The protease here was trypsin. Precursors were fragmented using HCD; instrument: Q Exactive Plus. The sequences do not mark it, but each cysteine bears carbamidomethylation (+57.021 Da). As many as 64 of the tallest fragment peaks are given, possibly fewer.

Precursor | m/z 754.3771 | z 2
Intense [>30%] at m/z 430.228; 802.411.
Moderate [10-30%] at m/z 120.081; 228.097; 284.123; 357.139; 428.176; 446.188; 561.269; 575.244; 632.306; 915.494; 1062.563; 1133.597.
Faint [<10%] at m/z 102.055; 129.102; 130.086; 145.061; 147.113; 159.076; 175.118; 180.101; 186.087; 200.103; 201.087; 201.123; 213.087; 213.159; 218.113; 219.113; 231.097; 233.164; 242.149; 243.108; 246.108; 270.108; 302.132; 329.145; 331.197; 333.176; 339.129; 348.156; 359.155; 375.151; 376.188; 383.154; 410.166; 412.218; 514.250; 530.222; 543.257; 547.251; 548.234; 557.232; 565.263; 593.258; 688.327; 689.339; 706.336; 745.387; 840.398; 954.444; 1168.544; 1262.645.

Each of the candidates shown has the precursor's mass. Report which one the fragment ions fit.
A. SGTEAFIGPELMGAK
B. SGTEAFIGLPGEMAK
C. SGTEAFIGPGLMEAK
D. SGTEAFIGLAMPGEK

The answer is D.

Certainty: 0.99
Annotated peaks: 147.113 -> y1, 333.176 -> y3, 430.228 -> y4, 561.269 -> y5, 632.306 -> y6, 745.387 -> y7, 802.411 -> y8, 915.494 -> y9, 1062.563 -> y10, 1133.597 -> y11, 1262.645 -> y12, 145.061 -> b2, 246.108 -> b3, 375.151 -> b4, 446.188 -> b5, 593.258 -> b6, 706.336 -> b7, 129.102 -> y1-H2O, 130.086 -> y1-NH3, 412.218 -> y4-H2O, 543.257 -> y5-H2O, 228.097 -> b3-H2O, 357.139 -> b4-H2O, 428.176 -> b5-H2O, 575.244 -> b6-H2O, 688.327 -> b7-H2O, 218.113 -> a3, 565.263 -> a6, 159.076 -> int GT, 201.087 -> int EA, 213.087 -> int TE-H2O, 219.113 -> int AF, 231.097 -> int TE, 242.149 -> int GLA, 284.123 -> int PGE, 302.132 -> int TEA, 348.156 -> int EAF, 359.155 -> int GTEA, 102.055 -> Imm-E, 120.081 -> Imm-F